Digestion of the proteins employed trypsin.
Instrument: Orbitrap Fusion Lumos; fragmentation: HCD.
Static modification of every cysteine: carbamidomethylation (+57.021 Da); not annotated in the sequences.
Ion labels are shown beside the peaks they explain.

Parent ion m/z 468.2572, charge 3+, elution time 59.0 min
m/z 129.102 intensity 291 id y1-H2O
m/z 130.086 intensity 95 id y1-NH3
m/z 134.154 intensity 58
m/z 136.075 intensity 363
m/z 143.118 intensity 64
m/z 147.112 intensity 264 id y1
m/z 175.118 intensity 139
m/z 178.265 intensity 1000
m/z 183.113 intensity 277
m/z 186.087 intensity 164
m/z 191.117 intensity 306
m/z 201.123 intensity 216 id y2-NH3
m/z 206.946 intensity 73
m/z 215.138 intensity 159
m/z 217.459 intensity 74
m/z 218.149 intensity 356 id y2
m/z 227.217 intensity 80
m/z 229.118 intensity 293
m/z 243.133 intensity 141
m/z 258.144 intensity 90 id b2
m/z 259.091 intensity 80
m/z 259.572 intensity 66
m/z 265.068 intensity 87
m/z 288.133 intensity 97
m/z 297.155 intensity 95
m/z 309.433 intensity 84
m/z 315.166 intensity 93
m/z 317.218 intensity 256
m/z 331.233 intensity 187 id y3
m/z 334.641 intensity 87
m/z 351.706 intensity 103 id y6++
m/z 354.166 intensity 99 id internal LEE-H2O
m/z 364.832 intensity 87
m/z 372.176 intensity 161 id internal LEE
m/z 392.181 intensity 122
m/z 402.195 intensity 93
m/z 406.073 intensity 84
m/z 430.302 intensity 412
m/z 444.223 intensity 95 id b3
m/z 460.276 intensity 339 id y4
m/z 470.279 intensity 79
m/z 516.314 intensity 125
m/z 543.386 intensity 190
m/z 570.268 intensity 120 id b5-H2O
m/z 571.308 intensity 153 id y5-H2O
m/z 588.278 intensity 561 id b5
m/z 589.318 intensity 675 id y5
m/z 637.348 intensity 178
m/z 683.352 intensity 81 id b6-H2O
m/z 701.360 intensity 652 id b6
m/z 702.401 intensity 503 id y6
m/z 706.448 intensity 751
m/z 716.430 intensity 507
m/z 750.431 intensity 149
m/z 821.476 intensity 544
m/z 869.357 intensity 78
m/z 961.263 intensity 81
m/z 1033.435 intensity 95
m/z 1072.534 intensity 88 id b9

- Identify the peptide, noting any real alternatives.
  KEWSGLLEELAK [very high]
Further peaks fit a co-eluting peptide: LDYILGLK/2 at m/z 467.78, with b2 229.118, y3 317.218, b3 392.181, y4 430.302, y5 543.386, y6 706.448, y7 821.476